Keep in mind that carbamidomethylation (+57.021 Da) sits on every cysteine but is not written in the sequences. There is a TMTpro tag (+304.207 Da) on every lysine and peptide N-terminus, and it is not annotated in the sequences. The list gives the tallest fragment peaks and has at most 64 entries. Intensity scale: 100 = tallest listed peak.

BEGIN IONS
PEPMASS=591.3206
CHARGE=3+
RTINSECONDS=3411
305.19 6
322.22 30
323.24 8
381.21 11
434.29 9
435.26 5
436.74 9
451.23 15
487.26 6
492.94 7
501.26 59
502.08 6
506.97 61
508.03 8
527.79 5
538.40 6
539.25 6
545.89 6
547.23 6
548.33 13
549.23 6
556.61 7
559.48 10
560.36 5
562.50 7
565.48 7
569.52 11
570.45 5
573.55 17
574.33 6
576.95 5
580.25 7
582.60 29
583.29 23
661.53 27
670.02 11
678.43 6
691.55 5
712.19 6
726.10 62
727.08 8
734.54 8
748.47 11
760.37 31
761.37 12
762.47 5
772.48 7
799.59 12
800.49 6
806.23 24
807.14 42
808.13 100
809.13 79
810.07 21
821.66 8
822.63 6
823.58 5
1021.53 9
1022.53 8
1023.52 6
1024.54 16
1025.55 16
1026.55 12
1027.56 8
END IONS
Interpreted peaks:
- y2+ +FR, 322.22
- y3+ +E, 451.23
- y4+ +E, 580.25
- y5++ +K, 506.97
- y8++ +NPD, 670.02
- b1+ +E, 434.29
- b2+ +N, 548.33
- b4+ +PD, 760.37
- b7++ +KEE, 726.10
- b8++ +F, 799.59
- y2-NH3+, 305.19
- b2+ 13C, 549.23
- b4+ 13C, 761.37
Peptide call: ENPDKEEFR (secure, 99%)
Chemical formula: C65[13C]14H124N16[15N]4O25; Calculated mass: 1770.9398 Da; Matched intensity: 27%; Backbone bonds with an ion: 7 of 8; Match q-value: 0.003; Observed mass: 1770.940 Da; Order taken from the database: P3-D4

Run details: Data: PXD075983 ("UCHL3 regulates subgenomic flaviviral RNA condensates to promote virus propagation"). The analysed material came from Homo sapiens. Sample conditions: strain: HEK293; material: streptavidin pulldown of cell lysate; extract: biotinylated proteins (BASU proximity labelling, streptavidin enrichment); mixed conditions: ZIKV sfRNA-BoxB or control RNA motif, Zika virus or mock infection. Enzyme: trypsin. Spectra from Q Exactive HF, fragmentation method CID. MS2 resolution: low (0.5 m/z tolerance).